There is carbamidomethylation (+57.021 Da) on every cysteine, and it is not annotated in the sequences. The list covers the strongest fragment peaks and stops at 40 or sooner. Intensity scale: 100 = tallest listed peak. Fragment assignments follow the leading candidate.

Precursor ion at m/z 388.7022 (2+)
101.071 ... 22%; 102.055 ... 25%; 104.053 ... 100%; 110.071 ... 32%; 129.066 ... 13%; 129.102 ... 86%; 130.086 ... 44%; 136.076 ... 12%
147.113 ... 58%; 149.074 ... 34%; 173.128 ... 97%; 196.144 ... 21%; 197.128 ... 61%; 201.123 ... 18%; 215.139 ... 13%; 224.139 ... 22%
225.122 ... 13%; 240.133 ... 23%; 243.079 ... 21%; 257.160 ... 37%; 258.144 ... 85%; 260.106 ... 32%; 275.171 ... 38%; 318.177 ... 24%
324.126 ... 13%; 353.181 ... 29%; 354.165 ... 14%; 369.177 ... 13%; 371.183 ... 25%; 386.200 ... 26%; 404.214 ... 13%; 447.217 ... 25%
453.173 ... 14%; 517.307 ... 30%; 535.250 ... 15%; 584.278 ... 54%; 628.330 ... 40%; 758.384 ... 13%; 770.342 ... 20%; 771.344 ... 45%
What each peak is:
- 147.113: y1 +K
- 275.171: y3 +AG
- 535.250: y5 +EM
- 129.102: y1-H2O
- 130.086: y1-NH3
- 257.160: y3-H2O
- 258.144: y3-NH3
- 224.139: b2-H2O
- 225.122: b2-NH3
- 353.181: b3-H2O
- 354.165: b3-NH3
- 101.071: a1
- 260.106: int MAG
- 102.055: imm(E)
- 104.053: imm(M)
Leading candidate: QLEMAGK
Confidence: 0.40
Close rivals: LQEMAGK (0.10)
Observed mass: 775.390 Da

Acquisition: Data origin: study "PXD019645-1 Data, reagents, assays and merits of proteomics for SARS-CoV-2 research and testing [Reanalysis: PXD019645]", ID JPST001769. Digested with trypsin. Mass spectrometer: Orbitrap Fusion Lumos.